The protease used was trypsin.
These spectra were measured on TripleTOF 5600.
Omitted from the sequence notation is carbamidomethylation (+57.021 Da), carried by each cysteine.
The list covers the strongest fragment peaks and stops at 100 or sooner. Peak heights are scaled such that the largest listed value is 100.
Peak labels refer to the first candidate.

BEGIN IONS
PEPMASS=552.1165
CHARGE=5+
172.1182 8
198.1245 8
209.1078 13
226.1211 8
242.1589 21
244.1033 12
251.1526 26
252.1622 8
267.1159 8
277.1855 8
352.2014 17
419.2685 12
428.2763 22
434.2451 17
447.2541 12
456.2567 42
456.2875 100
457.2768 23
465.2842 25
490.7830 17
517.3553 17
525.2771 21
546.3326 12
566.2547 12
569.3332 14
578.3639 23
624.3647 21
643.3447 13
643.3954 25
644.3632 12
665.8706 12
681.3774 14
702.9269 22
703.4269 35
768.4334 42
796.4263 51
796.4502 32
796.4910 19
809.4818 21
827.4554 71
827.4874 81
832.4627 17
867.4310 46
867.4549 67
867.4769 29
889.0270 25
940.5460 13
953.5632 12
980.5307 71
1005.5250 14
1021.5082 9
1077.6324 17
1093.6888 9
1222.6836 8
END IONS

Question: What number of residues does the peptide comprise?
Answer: 25 residues.

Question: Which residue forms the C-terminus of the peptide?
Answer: Lysine [K].

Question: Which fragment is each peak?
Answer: 447.2541: y4; 546.3326: y5 +V; 827.4554: y8 +PSP; 940.5460: y9 +L; 702.9269: y13(2+); 768.4334: y14(2+) +M; 832.4627: y15(2+) +Q; 867.4769: y24(3+); 624.3647: b5; 681.3774: b6 +G; 867.4549: b8 +DA; 980.5307: b9 +L; 428.2763: a3; 465.2842: int(ITIH); 703.4269: y13(2+) iso1

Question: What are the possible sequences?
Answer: RWLPAGDALLQMITIHLPSPVTAQK
Estimated confidence: 99%

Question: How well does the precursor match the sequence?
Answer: The deviation from the calculated m/z of 552.1114 is +9.2 ppm.

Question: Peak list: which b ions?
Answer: b5, b6, b8 and b9.

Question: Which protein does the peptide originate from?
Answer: Elongation factor 2 (EEF2, P13639), residues 342 to 366.